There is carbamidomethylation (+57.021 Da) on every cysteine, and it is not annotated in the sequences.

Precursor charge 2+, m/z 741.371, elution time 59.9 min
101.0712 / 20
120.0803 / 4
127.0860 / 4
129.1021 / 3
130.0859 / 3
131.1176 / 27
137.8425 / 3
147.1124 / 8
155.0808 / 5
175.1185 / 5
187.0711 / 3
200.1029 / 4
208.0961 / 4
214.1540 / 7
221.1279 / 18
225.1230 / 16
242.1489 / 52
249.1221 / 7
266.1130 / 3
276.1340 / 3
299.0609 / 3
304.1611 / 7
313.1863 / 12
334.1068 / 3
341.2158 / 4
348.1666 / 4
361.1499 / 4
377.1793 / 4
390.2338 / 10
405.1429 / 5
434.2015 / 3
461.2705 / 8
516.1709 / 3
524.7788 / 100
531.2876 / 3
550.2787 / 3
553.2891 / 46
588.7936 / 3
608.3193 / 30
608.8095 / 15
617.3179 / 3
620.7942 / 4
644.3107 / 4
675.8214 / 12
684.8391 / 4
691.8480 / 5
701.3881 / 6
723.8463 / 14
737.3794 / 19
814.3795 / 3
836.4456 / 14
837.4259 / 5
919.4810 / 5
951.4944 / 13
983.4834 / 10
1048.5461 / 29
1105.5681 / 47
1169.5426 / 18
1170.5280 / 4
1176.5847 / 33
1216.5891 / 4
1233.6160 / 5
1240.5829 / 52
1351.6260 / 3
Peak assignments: {"y1 +K": 147.1124, "y4 +SGV": 390.2338, "y5 +A": 461.2705, "y7 +EF": 737.3794, "y8 +V": 836.4456, "y9 +M[Oxidation]": 983.4834, "y11 +GE": 1169.5426, "y12 +A": 1240.5829, "y12++": 620.7942, "b2 +IQ": 242.1489, "b3 +A": 313.1863, "y1-H2O": 129.1021, "y1-NH3": 130.0859, "y9-CH4SO": 919.4810, "y12-CH4SO": 1176.5847, "y12-CH4SO++": 588.7936, "y13-NH3": 1351.6260, "y13-H2O++": 675.8214, "b2-NH3": 225.1230, "a2": 214.1540, "GEM[Oxidation] internal": 334.1068, "AGEM[Oxidation] internal": 405.1429, "Imm-Q": 101.0712, "Imm-F": 120.0803}
Suggested sequence: IQAGEM[Oxidation]VEFASGVK
Confidence: 0.99
Next best: none found
PTMs: oxidation on M6
Elemental formula: C64H104N16O22S
Calculated monoisotopic mass: 1480.7232 Da
Matched intensity: 41%
Backbone bonds with an ion: 8 of 13
Protein: ATP synthase subunit alpha, mitochondrial (ATPA, P26854)
Position in protein: 48-61
Species: Marchantia polymorpha
Stretches of unproven order: I1-Q2, G4-E5, E8-F9, S11-V13

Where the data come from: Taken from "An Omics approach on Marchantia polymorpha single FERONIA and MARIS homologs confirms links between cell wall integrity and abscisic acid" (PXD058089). Sample from Marchantia polymorpha. Recorded for this sample: run type: fraction series; material: thallus with rhizoids; pooled conditions: Tak-1, Tak-2, Mpfer-1, Mpmri-1; extract: strong cation exchange fractionation; fraction: SCX fraction 5. Enzymatic digestion was performed using trypsin. Setup: Q Exactive Plus, HCD.